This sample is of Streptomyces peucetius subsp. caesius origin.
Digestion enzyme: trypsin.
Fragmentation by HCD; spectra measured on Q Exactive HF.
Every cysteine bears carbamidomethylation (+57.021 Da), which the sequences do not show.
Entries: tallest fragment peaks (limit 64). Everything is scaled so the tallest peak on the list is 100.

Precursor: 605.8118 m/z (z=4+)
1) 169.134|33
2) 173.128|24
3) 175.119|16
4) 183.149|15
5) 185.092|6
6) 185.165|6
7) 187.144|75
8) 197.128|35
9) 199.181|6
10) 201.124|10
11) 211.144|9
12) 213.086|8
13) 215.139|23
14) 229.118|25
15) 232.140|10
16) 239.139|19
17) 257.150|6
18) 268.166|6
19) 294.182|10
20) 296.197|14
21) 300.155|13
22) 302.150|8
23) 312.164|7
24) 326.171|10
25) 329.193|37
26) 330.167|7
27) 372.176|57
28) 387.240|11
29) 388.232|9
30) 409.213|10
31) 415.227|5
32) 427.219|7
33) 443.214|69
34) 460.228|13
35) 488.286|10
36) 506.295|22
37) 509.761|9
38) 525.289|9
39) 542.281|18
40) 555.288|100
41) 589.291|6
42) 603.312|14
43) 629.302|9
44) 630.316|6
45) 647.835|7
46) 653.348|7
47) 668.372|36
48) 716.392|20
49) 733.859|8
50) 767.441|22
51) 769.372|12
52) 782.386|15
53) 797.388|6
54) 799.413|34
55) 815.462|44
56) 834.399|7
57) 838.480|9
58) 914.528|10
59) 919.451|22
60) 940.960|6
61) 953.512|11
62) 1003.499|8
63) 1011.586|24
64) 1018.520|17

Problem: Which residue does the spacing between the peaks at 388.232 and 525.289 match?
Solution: The distance between the peaks is 137.057, which fits the residue mass of histidine (H), 137.059.

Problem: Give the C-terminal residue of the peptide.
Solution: R, that is, arginine.

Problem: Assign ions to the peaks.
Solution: 175.12 -> y1 | 232.14 -> y2 | 388.23 -> y4 | 525.29 -> y5 | 653.35 -> y6 | 782.39 -> y7 | 919.45 -> y8 | 460.23 -> y8++ | 1018.52 -> y9 | 509.76 -> y9++ | 647.84 -> y11++ | 733.86 -> y13++ | 769.37 -> y14++ | 940.96 -> y17++ | 215.14 -> b2 | 330.17 -> b3 | 427.22 -> b4 | 197.13 -> b2-H2O | 409.21 -> b4-H2O | 187.14 -> a2 | 326.17 -> internal IDP

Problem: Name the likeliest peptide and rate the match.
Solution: TIDPLTLEAGDYIVHEQHGVGR
ID confidence: very strong

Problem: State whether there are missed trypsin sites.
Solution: Missed cleavages: none.